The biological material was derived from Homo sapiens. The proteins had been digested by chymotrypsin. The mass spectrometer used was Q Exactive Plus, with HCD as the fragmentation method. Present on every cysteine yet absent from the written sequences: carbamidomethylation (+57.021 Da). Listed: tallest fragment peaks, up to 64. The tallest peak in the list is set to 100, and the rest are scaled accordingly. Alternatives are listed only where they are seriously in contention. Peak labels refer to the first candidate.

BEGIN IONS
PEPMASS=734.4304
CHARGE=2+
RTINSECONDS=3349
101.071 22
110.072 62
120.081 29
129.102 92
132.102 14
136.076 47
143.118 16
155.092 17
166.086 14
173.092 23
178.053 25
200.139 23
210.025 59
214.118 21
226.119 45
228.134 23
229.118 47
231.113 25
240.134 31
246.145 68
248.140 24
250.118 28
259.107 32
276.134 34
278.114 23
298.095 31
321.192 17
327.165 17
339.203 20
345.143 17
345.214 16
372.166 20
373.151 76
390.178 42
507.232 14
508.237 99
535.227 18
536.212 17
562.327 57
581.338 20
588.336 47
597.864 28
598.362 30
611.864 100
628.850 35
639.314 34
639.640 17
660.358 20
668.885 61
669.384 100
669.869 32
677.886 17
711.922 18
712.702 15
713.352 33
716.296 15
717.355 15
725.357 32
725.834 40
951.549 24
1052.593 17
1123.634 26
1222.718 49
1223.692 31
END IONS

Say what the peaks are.
611.864 (b11 2+), 246.145 (y2), 668.885 (b12 2+), 562.327 (b10 2+), 1222.718 (b11), 229.118 (y2-NH3), 240.134 (b2), 1123.634 (b10), 951.549 (b8), 228.134 (y2-H2O), 101.071 (Q immonium), 339.203 (b3), 660.358 (b12-NH3 2+), 581.338 (b5), 1052.593 (b9), 321.192 (b3-H2O), 345.214 (y3), 132.102 (y1)

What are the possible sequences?
(pyro)-QKVNKKLETAVNL (prob. 99%)

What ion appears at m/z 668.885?
That peak, m/z 668.885, is b12 2+: the first 12 residues (QKVNKKLETAVN), charge 2+.

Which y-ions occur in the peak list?
y1, y2 and y3.